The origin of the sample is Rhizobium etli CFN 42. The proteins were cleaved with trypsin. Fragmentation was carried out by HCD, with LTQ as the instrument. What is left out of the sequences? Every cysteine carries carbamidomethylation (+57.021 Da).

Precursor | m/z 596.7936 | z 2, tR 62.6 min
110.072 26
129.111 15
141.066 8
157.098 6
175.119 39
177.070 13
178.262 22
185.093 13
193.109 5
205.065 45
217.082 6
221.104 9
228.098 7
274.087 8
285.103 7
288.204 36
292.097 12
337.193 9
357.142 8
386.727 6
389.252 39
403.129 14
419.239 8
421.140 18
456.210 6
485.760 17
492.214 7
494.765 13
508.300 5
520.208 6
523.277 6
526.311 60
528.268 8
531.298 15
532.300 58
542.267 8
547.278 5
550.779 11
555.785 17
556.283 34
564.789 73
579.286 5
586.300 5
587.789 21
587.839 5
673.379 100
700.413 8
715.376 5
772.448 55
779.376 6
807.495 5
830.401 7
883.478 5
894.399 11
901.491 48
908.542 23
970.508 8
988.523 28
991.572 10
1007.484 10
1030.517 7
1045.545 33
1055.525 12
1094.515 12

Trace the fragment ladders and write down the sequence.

The precursor is at m/z 596.7936, its charge is 2+, and its neutral mass is 1191.573 Da.

Reading the y ions from the C-terminus, with water plus a proton (19.018) as the start:
y1 175.119: +156.101 = R
y2 288.204: +113.085 = L/I
y3 389.252: +101.048 = T
y4 526.311: +137.059 = H
y5 673.379: +147.068 = F
y6 772.448: +99.069 = V
y7 901.491: +129.043 = E
y8 988.523: +87.032 = S
y9 1045.545: +57.022 = G
The whole peptide (MH+) lies 147.03 above the last y ion, matching M(+15.99)

The b-ion series, read from the N-terminus, with a start of 1.007 (one proton):
b2 205.065: +204.058 = possibly G + M(+15.99)
b3 292.097: +87.032 = S
b4 421.140: +129.043 = E
b5 520.208: +99.068 = V

The peptide comes out as M[Oxidation]GSEVFHTLR, calculated mass 1191.571 Da. Caveat: nothing in these steps tells L from I.

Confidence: very strong, 99%
Matched peaks:
y1 +R 175.119
y2 +L 288.204
y3 +T 389.252
y4 +H 526.311
y5 +F 673.379
y5(2+) 337.193
y6 +V 772.448
y6(2+) 386.727
y7 +E 901.491
y8 +S 988.523
y8(2+) 494.765
y9 +G 1045.545
y9(2+) 523.277
b2 +M[Oxidation]G 205.065
b3 +S 292.097
b4 +E 421.140
b5 +V 520.208
y4-18 508.300
y7-18 883.478
y8-18 970.508
y8-18(2+) 485.760
b2-64 141.066
b3-64 228.098
b3-18 274.087
b4-64 357.142
b4-18 403.129
b5-64 456.210
a2 177.070
a5 492.214
precursor-18(2+) 587.789
int(SE) 217.082
H immonium 110.072